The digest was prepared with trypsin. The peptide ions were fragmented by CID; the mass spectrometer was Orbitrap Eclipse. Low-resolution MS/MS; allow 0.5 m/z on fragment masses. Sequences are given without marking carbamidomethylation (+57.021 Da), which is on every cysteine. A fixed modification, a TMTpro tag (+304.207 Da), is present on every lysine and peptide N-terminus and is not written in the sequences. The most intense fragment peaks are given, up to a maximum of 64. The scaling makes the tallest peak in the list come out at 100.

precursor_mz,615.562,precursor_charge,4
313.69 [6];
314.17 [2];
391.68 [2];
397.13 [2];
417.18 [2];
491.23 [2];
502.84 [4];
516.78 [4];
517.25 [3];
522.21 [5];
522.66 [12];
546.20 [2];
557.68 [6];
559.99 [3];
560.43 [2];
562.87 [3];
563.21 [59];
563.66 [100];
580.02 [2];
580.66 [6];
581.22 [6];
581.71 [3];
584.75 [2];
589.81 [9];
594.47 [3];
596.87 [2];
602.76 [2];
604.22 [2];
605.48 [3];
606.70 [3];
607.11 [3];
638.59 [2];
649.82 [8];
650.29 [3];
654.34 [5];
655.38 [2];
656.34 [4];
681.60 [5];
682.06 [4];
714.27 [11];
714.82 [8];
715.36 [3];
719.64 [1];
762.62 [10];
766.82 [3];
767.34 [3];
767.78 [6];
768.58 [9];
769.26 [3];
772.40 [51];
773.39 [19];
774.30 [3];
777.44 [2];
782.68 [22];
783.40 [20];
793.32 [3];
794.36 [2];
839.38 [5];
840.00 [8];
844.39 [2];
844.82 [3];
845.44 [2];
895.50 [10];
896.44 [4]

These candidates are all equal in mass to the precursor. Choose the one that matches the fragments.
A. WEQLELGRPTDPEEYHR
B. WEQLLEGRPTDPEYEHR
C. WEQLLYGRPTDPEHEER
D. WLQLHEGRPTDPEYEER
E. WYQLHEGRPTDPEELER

WYQLHEGRPTDPEELER, candidate E. Matched ions (b and y): 4 for A, 4 for B, 3 for C, 7 for D and 21 for E.

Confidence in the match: confident
Marked peaks: 522.66 (y13^3+), 546.20 (y4), 563.66 (b11^3+), 649.82 (y11^2+), 654.34 (b2), 655.38 (b2 13C), 714.27 (y12^2+), 762.62 (b16^3+), 772.40 (y6), 773.39 (y6 13C), 782.68 (y13^2+ or b3), 839.38 (y14^2+), 895.50 (b4), 896.44 (b4 13C)